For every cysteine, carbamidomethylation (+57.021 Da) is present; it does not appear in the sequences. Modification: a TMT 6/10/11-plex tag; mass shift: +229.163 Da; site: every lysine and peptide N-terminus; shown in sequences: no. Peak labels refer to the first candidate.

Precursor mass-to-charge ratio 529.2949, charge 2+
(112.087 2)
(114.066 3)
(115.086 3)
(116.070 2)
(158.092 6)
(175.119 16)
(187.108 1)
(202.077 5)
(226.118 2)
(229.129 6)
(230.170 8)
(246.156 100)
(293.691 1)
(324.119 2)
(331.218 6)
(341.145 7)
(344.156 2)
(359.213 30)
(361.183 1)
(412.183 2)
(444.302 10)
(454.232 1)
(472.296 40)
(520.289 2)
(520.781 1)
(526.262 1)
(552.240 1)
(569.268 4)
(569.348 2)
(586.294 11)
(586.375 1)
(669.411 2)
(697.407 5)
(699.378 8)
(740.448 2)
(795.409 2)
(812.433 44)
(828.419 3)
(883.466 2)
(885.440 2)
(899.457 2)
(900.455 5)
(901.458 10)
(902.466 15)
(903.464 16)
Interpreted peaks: 175.12 (y1); 246.16 (y2); 361.18 (y3); 586.29 (y5); 699.38 (y6); 359.21 (b1); 472.30 (b2); 569.35 (b3); 697.41 (b4); 812.43 (b5); 883.47 (b6); 158.09 (y1-NH3); 229.13 (y2-NH3); 344.16 (y3-NH3); 569.27 (y5-NH3); 795.41 (b5-NH3); 331.22 (a1); 444.30 (a2); 669.41 (a4); 520.29 (precursor-H2O^2); 520.78 (precursor-NH3^2); 226.12 (int(PQ)); 341.15 (int(PQD)); 412.18 (int(PQDA)); 454.23 (int(IPQD)); 112.09 (imm. R-NH3); 230.17 (whole tag)
Candidate sequences:
1. EIPQDAR, very strong, 99%
PTMs: only the fixed ones; Chemical formula: C42[13C]4H77N12[15N]O15; Error: -1.3 ppm; Bond coverage: 6 of 6; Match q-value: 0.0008; Protein: Iron-containing alcohol dehydrogenase (EU348_09480, A0A411DM07); Residues: 25-31; Measured neutral mass: 1056.575 Da

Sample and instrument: Species: Chryseobacterium sp. P567. Recorded for this sample: strain: WX1; material: cells; time: 24 h; medium: doxycycline degradation medium. The sample was digested using trypsin. Fragmentation: HCD; instrument: Orbitrap Exploris 480.